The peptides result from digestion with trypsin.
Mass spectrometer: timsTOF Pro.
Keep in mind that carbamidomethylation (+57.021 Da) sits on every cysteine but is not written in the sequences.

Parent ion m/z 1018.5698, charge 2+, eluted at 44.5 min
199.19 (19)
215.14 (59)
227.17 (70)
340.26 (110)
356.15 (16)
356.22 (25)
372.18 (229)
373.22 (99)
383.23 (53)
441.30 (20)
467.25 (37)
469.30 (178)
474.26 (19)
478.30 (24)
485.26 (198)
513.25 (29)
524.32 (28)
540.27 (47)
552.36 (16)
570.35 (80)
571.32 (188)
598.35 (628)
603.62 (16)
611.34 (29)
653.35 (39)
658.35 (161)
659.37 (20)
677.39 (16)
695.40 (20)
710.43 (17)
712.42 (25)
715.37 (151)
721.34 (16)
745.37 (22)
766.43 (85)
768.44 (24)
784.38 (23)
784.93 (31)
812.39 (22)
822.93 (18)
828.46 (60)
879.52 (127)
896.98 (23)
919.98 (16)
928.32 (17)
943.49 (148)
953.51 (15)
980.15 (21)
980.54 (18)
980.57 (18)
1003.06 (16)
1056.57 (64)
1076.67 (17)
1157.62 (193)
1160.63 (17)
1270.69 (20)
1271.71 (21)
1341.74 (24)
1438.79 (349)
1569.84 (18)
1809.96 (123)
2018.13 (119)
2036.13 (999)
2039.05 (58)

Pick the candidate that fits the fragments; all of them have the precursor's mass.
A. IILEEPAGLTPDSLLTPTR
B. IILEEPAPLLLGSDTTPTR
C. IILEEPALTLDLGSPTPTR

Result: C, IILEEPALTLDLGSPTPTR.

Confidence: confident, 99%
Labelled peaks: 2036.13: prec; 598.35: b5; 1438.79: y14; 372.18: LEE internal; 485.26: ILEE internal; 1157.62: y11; 571.32: y5; 469.30: b4; 658.35: y6; 715.37: y7; 943.49: y9; 879.52: b8; 1809.96: y17; 340.26: b3; 373.22: y3; 766.43: b7; 570.35: a5; 227.17: b2; 1056.57: y10; 828.46: y8; 215.14: LT internal; 383.23: PALT internal; 611.34: PALTLD internal; 356.22: ILE internal; 1341.74: y13; 896.98: y17-NH3++; 1270.69: y12; 695.40: b6; 474.26: y4; 980.57: b9; 677.39: b6-H2O; 953.51: y18-NH3++